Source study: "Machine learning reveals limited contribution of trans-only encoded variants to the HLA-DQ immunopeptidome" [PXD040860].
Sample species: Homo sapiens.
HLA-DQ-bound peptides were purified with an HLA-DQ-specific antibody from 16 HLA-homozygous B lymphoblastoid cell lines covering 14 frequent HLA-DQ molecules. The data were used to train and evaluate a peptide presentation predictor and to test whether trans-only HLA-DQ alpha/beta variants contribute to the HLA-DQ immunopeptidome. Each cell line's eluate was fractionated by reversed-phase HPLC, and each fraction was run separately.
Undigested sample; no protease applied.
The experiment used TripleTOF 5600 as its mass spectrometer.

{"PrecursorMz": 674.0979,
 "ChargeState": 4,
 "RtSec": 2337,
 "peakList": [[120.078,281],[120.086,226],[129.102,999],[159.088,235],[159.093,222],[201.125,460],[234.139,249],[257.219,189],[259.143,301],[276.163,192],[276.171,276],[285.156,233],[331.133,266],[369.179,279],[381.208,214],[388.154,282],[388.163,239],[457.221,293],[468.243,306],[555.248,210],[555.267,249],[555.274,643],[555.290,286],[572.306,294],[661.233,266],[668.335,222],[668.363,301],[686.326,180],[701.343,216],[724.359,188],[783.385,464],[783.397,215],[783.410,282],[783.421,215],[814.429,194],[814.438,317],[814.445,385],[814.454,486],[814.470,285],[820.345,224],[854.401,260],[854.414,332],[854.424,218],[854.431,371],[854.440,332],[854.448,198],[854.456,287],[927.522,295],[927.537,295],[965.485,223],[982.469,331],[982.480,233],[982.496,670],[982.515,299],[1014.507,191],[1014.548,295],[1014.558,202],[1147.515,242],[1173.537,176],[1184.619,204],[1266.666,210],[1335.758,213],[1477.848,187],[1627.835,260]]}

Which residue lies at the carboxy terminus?
Serine, written S.

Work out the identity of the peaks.
234.139 y2 +KS; 381.208 y3 +F; 468.243 y4 +S; 555.274 y5 +S; 668.363 y6 +L; 783.385 y7 +D; 854.424 y8 +A; 982.480 y9 +Q; 572.306 b5; 814.429 b7 +LE; 927.522 b8 +L; 1014.548 b9 +S; 285.156 int. LNG; 388.163 int. SWN; 120.078 imm(F); 159.093 imm(W)

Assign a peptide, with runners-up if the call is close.
LKSQDLELSWNLNGLQADLSSFKS
Match probability: 98%